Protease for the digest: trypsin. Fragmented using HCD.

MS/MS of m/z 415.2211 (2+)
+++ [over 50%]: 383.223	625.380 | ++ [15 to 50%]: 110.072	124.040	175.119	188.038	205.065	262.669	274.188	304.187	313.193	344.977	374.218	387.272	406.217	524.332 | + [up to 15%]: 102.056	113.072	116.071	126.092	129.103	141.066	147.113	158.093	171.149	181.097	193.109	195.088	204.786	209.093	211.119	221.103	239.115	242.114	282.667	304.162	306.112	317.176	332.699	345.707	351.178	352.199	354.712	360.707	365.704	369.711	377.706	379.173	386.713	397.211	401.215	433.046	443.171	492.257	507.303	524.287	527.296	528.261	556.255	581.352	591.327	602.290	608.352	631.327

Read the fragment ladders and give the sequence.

The neutral mass is 828.428 Da for the 2+ precursor at m/z 415.2211.

y series, reading in from the C-terminus, initial value water plus a proton (19.018):
y1 175.119: +156.101 = R
y2 274.188: +99.069 = V
y3 387.272: +113.084 = L/I
y4 524.332: +137.060 = H
y5 625.380: +101.048 = T
MH+ - last y ion: 204.05 = tentatively G + M(+15.99), order unknown

The b ladder begins at 1.007 (a proton) and is read from the N-terminus:
b2 205.065: +204.058 = tentatively G + M(+15.99), order unknown
b3 306.112: +101.047 = T
b4 443.171: +137.059 = H
b5 556.255: +113.084 = L/I
Subtracting water and the last b ion from MH+: 255.17 = tentatively R + V, order unknown

Partial sequence: <204.058>THLVR. L = Leu or Ile.

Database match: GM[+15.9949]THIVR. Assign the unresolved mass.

GM[+15.9949] weighs 204.057, for the gap of 204.058.
Calculated mass 828.428 Da; observed 828.428 Da.

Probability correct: 99%
Explained peaks:
175.12 → y1+
274.19 → y2+
387.27 → y3+
524.33 → y4+
262.67 → y4++
625.38 → y5+
313.19 → y5++
386.71 → y6++
205.07 → b2+
306.11 → b3+
443.17 → b4+
556.26 → b5+
158.09 → y1-NH3+
507.30 → y4-NH3+
608.35 → y5-NH3+
304.19 → y5-H2O++
354.71 → y6-CH4SO++
377.71 → y6-H2O++
141.07 → b2-CH4SO+
242.11 → b3-CH4SO+
379.17 → b4-CH4SO+
492.26 → b5-CH4SO+
591.33 → b6-CH4SO+
528.26 → a5+
383.22 → precursor-CH4SO++
406.22 → precursor-H2O++
211.12 → internal TH-CO
221.10 → internal TH-H2O
239.12 → internal TH
352.20 → internal THI
110.07 → immonium H